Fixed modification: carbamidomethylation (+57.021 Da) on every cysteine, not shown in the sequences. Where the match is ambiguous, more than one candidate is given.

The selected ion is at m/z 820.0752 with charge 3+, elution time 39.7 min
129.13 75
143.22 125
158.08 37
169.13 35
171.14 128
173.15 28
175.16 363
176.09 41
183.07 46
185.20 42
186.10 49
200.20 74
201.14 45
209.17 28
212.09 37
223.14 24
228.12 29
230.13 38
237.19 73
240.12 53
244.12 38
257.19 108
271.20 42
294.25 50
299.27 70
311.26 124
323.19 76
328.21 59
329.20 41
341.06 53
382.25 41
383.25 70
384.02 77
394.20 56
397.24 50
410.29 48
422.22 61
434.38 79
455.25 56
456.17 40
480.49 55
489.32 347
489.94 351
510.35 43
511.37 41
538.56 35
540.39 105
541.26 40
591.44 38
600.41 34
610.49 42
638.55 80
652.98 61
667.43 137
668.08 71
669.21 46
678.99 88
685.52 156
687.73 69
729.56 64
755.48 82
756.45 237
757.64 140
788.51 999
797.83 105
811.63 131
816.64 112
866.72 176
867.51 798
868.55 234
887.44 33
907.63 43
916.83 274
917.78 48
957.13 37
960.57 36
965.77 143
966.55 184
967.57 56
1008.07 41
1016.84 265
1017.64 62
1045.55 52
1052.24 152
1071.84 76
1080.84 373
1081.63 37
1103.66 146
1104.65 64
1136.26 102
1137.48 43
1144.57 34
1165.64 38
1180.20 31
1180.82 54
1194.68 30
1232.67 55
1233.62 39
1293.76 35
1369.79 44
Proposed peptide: VAQGATVVTFDHEHVPTEHLDR
Confidence: 0.99
Runners-up: none
Mods: none
Chemical formula: C107H164N32O35
Monoisotopic mass: 2457.2037 Da
Error: +0.0 ppm
Intensity explained: 41%
Backbone bonds with an ion: 15 of 21
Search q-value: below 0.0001
Species: Mycolicibacterium smegmatis
Neutral mass: 2457.204 Da
Annotated peaks:
| m/z | ion |
|---|---|
| 175.16 | y1 |
| 540.39 | y4 |
| 867.51 | y7 |
| 966.55 | y8 |
| 1103.66 | y9 |
| 1232.67 | y10 |
| 1369.79 | y11 |
| 685.52 | y11++ |
| 816.64 | y13++ |
| 866.72 | y14++ |
| 916.83 | y15++ |
| 1016.84 | y17++ |
| 1052.24 | y18++ |
| 1080.84 | y19++ |
| 1144.57 | y20++ |
| 1180.20 | y21++ |
| 171.14 | b2 |
| 299.27 | b3 |
| 410.29 | b5-NH3 |
| 510.35 | b6-H2O |
| 143.22 | a2 |
| 541.26 | y4 M+1 |
| 868.55 | y7 M+1 |
| 967.57 | y8 M+1 |
| 1104.65 | y9 M+1 |
| 1233.62 | y10 M+1 |

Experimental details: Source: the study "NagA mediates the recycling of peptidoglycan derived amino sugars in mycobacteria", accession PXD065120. Sample source (organism): Mycolicibacterium smegmatis. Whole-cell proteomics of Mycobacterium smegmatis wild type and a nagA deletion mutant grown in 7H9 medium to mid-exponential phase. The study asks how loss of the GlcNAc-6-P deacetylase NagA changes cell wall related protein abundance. The peptides come from proteins digested with trypsin. Which instrument? Orbitrap Fusion. Fragment m/z values are accurate only to about 0.5.